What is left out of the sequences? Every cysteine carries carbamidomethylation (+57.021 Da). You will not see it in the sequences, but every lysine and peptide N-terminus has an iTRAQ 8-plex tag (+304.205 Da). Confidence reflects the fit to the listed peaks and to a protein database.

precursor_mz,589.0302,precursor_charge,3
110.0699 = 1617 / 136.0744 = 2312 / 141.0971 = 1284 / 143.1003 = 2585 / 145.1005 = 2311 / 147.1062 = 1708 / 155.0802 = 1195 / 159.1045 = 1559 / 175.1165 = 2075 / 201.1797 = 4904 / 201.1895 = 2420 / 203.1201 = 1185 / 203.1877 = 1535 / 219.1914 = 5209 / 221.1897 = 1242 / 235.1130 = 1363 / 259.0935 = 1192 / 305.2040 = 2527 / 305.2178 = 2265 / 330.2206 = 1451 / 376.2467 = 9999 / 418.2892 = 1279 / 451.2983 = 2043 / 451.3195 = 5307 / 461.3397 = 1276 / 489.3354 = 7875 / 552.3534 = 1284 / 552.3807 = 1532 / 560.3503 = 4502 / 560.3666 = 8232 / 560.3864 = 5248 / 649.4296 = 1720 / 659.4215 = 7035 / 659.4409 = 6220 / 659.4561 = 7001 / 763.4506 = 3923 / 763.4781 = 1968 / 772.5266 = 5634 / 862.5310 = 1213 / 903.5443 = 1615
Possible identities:
* AIAVIMVGGPTK | confident, 99%
Molecular formula: C66[13C]14H141N19[15N]2O20S; Calculated monoisotopic mass: 1764.0793 Da; Mass error: -6.0 ppm; Explained intensity: 37%; Cleavages seen: 7 of 11; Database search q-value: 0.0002; Species: Arachis hypogaea; Neutral mass: 1764.069 Da; Residues the ladder does not order: V7-T11
Peaks accounted for:
155.0802 int GP
376.2467 b1
451.3195 y1
461.3397 a2
489.3354 b2
560.3666 b3
659.4409 b4
772.5266 b5
862.5310 y6

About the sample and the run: Taxonomy: Arachis hypogaea. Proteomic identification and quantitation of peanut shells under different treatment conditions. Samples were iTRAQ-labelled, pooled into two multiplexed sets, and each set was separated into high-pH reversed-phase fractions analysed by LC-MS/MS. Conditions of this sample: run type: fraction series; material: shell; extract: high-pH reversed-phase peptide fraction; itraq channels: mixed treatment conditions. Digestion enzyme: trypsin. Instrument = TripleTOF 5600.